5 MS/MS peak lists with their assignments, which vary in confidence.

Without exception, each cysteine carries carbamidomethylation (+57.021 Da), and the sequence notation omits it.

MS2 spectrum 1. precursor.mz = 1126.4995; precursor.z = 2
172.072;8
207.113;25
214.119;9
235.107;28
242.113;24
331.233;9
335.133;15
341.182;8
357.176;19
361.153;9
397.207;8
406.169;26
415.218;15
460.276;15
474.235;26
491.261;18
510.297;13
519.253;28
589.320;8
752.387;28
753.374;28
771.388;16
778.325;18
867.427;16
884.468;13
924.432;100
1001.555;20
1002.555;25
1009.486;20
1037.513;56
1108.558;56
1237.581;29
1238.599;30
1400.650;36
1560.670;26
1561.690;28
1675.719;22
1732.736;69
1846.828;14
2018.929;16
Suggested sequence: AYGNLGDCYEALGDYEEAIK via the M+1 peak
Posterior probability: 90%
Mods: only the fixed ones
Molecular formula: C98H143N23O36S
Calculated mass: 2249.9787 Da
Backbone bonds with an ion: 15 of 19
Protein match: Tetratricopeptide repeat protein 28 (TTC28, Q96AY4)
Interpreted peaks: int. GN (172.072) | a2 (207.113) | b2 (235.107) | y3 (331.233) | int. YGN (335.133) | int. ALGD (357.176) | b4 (406.169) | y4 (460.276) | a5 (491.261) | b5 (519.253) | y5 (589.320) | y6 (752.387) | y7 (867.427) | y8 (924.432) | y9 (1037.513) | y10 (1108.558) | y11 (1237.581) | y12 (1400.650) | y13 (1560.670) | y14 (1675.719) | y15 (1732.736)

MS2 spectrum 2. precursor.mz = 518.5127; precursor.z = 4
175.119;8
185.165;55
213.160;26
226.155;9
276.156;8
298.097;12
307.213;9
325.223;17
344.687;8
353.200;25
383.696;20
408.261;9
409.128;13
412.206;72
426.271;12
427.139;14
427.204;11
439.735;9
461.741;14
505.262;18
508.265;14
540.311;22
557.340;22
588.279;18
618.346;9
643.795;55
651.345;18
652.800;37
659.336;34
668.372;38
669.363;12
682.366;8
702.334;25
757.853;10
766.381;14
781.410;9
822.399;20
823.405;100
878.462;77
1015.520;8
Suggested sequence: KPVTNQVECHPYLTQEK
Posterior probability: 99%
Mods: only the fixed ones
Molecular formula: C90H143N25O29S
Calculated mass: 2070.0204 Da
Mass error: +0.6 ppm
Backbone bonds with an ion: 13 of 16
Interpreted peaks: b2 (226.155) | y2 (276.156) | int. CH (298.097) | b3-18 (307.213) | b3 (325.223) | b4-18 (408.261) | int. ECH-18 (409.128) | b4 (426.271) | int. ECH (427.139) | y7^2 (439.735) | y4 (505.262) | y8^2 (508.265) | b5 (540.311) | y9^2 (588.279) | y5 (618.346) | y10-18^2 (643.795) | b6-17 (651.345) | y10^2 (652.800) | b6 (668.372) | y11^2 (702.334) | y12-17^2 (757.853) | y6 (781.410) | y7 (878.462) | y8 (1015.520)

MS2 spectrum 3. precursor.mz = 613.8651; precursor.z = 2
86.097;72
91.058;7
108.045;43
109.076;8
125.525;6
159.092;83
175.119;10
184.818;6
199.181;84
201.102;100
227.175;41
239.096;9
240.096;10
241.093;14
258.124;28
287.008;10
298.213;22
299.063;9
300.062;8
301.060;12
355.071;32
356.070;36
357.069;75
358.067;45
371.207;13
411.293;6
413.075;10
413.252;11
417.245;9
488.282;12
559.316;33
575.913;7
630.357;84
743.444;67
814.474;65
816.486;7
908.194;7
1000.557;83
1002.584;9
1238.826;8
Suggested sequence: LLWALAAALER
Posterior probability: 99%
Mods: none
Molecular formula: C58H95N15O14
Calculated mass: 1225.7183 Da
Mass error: -2.2 ppm
Backbone bonds with an ion: 8 of 10
Protein match: Aldehyde dehydrogenase family 16 member A1 (ALDH16A1, Q8IZ83)
Interpreted peaks: immonium L/I (86.097) | immonium W (159.092) | y1 (175.119) | a2 (199.181) | b2 (227.175) | int. WA (258.124) | int. LWA (371.207) | b3 (413.252) | y3 (417.245) | y4 (488.282) | y5 (559.316) | y6 (630.357) | y7 (743.444) | y8 (814.474) | y9 (1000.557)

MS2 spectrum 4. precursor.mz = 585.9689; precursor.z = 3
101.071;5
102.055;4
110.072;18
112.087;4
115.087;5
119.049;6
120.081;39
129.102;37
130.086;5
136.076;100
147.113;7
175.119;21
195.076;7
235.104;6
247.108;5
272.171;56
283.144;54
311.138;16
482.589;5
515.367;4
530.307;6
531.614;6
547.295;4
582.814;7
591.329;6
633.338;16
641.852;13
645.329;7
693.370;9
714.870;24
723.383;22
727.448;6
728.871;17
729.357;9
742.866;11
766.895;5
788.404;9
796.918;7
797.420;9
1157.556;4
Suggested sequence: YFYTAVSRPGRGEPR
Posterior probability: 90%
Mods: none
Molecular formula: C79H118N24O22
Calculated mass: 1754.8853 Da
Mass error: -0.2 ppm
Backbone bonds with an ion: 6 of 14
Interpreted peaks: immonium E (102.055) | immonium R-17 (112.087) | immonium F (120.081) | immonium Y (136.076) | y1 (175.119) | y2 (272.171) | a2 (283.144) | b2 (311.138) | y13^3 (482.589) | y14^3 (531.614) | y10-17^2 (547.295) | y11-17^2 (582.814) | y11^2 (591.329) | y12-17^2 (633.338) | y12^2 (641.852) | y13-17^2 (714.870) | y13^2 (723.383) | b13^2 (742.866) | y14-17^2 (788.404) | y14^2 (796.918) | y14^2 isotope (797.420)

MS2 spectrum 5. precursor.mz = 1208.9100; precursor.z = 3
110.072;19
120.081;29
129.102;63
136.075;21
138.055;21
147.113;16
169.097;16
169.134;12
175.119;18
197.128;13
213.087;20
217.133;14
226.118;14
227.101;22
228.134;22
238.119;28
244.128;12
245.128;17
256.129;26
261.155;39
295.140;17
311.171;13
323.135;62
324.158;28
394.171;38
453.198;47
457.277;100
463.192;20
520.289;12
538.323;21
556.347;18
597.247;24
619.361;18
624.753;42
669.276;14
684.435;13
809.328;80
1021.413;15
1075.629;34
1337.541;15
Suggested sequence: QNPASPPEEGSPDPDSTGALVEEEDPFFKVPVNK via the M+1 peak
Posterior probability: 60%
Other possibilities: another sequence or form 40%
Interpreted peaks: immonium F (120.081) | y1-18 (129.102) | y1 (147.113) | int. PAS-18 (238.119) | y2-17 (244.128) | int. PAS (256.129) | y2 (261.155) | int. PVN (311.171) | b3-17 (323.135) | b4-17 (394.171) | int. PPEE (453.198) | y4 (457.277) | int. PFFK (520.289) | y9^2 (538.323) | y5 (556.347) | int. PPEEGS (597.247) | int. PFFKV (619.361) | y6 (684.435) | y9 (1075.629)

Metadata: The material is from Homo sapiens. The method of fragmentation was HCD.